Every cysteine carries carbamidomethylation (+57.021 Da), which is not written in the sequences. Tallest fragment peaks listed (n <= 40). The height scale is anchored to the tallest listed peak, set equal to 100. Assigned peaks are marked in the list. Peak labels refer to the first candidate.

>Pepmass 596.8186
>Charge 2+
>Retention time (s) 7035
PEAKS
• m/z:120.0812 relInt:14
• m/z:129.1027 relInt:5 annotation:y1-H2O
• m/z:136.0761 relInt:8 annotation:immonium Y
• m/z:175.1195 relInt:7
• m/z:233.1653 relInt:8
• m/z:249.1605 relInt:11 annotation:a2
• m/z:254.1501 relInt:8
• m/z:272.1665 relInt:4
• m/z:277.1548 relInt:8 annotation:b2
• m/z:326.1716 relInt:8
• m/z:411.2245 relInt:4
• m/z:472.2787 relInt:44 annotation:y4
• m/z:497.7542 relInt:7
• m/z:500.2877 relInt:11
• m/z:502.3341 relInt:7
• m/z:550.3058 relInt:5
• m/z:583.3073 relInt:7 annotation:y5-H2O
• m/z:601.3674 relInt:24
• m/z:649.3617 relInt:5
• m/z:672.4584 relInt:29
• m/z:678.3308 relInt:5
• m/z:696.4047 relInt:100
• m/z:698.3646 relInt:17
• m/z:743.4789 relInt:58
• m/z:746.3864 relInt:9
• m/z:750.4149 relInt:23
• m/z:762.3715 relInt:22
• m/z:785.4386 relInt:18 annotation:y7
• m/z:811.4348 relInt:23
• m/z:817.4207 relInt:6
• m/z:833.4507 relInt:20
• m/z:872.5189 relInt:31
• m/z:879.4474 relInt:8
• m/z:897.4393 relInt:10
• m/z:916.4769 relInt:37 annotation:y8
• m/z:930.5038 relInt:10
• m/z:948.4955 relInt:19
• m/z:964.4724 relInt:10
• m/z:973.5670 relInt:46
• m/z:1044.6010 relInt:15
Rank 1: IYMLAEPLDK
Reliability: very likely, 90%
Next best: none close
PTMs: none
Chemical formula: C55H89N11O16S
Intensity explained: 20%
Bond coverage: 3 of 9
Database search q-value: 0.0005
Looks chimeric with: FATEAAVTILR, charge 2, m/z 596.34; its peaks: y1 175.1195, y4 502.3341, y7 743.4789, y8 872.5189, y9 973.5670, y10 1044.6010

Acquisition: Species listed for the study: Homo sapiens and Toxoplasma gondii RH. Sample details: strain: RH AP2XII-1 mAID / AP2XI-2 mAID; material: infected human foreskin fibroblast cells; genotype: AP2XII-1 and AP2XI-2 conditional double knockdown (auxin-inducible degron); treatment: indole-3-acetic acid (AP2 depletion); time: 48 h; medium: DMEM with 10% fetal bovine serum. Cleaved with trypsin. MS/MS acquired on Q Exactive HF.